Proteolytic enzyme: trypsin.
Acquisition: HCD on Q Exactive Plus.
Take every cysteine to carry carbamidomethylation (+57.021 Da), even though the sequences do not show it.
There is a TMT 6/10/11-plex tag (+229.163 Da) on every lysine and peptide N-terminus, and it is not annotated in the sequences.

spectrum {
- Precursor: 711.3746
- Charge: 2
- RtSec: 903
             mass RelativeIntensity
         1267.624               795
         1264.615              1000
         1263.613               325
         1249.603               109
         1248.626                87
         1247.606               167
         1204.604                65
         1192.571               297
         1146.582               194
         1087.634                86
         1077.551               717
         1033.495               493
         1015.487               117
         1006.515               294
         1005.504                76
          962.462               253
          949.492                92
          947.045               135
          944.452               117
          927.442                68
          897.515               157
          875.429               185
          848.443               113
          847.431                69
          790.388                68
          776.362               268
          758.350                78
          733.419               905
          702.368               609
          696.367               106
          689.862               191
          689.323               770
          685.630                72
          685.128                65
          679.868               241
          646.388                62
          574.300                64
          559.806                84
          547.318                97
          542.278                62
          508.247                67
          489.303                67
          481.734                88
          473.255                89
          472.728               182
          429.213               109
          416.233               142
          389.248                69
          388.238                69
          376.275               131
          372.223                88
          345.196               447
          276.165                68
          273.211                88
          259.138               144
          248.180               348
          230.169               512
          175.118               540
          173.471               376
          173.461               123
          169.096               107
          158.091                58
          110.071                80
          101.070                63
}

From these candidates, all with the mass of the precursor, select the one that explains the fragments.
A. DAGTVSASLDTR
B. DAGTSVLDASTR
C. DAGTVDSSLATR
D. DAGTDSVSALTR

D = DAGTDSVSALTR.

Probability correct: 99%
Fragment matches:
* 175.118 = y1
* 276.165 = y2
* 389.248 = y3
* 547.318 = y5
* 646.388 = y6
* 733.419 = y7
* 848.443 = y8
* 949.492 = y9
* 1006.515 = y10
* 1077.551 = y11
* 345.196 = b1
* 416.233 = b2
* 473.255 = b3
* 574.300 = b4
* 689.323 = b5
* 776.362 = b6
* 875.429 = b7
* 962.462 = b8
* 1033.495 = b9
* 1146.582 = b10
* 158.091 = y1-NH3
* 259.138 = y2-NH3
* 372.223 = y3-NH3
* 758.350 = b6-H2O
* 944.452 = b8-H2O
* 1015.487 = b9-H2O
* 388.238 = a2
* 847.431 = a7
* 1005.504 = a9
* 702.368 = parent-H2O²⁺
* 230.169 = whole tag